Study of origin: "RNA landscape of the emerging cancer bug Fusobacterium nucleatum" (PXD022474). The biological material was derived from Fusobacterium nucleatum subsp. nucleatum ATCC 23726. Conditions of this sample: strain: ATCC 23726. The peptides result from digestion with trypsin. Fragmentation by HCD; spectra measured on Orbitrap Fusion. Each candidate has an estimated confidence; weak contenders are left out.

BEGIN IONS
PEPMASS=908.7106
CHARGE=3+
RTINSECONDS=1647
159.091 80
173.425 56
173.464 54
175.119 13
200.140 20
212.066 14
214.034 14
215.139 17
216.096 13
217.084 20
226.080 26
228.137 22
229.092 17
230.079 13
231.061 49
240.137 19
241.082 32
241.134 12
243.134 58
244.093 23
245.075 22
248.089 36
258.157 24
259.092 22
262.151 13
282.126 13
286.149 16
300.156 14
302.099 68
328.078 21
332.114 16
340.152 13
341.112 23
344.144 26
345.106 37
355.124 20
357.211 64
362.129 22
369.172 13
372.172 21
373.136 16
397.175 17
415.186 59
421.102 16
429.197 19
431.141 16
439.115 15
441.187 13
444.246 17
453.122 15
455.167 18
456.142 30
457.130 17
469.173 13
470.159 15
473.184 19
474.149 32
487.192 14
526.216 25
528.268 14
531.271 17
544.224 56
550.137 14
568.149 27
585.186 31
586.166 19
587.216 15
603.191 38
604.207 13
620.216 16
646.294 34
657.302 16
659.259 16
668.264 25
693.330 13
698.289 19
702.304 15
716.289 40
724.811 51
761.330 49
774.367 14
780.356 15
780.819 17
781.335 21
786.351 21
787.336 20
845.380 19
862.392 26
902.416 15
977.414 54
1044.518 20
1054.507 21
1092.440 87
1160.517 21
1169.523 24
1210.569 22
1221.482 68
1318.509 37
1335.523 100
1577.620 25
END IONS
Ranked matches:
1. KEVSSDDTDDENLEIDDAIEENND - 0.99
Modified residues: none; Calculated mass: 2723.1053 Da; Share of listed intensity explained: 46%; Protein match: Protein RecA (recA, D5RFS4); Taxon: Fusobacterium nucleatum
Assigned peaks: 248.089 is y2+ | 362.129 is y3+ | 620.216 is y5+ | 357.211 is b3+ | 444.246 is b4+ | 531.271 is b5+ | 646.294 is b6+ | 761.330 is b7+ | 862.392 is b8+ | 977.414 is b9+ | 1092.440 is b10+ | 1221.482 is b11+ | 1335.523 is b12+ | 668.264 is b12++ | 724.811 is b13++ | 1577.620 is b14+ | 230.079 is y2-H2O+ | 231.061 is y2-NH3+ | 345.106 is y3-NH3+ | 474.149 is y4-NH3+ | 603.191 is y5-NH3+ | 240.137 is b2-H2O+ | 1318.509 is b12-NH3+ | 659.259 is b12-H2O++ | 716.289 is b13-NH3++ | 780.819 is b14-NH3++ | 300.156 is internal-DAI | 302.099 is internal-DDA | 344.144 is internal-IDD | 355.124 is internal-EEN-H2O | 373.136 is internal-EEN | 415.186 is internal-IDDA | 429.197 is internal-DAIE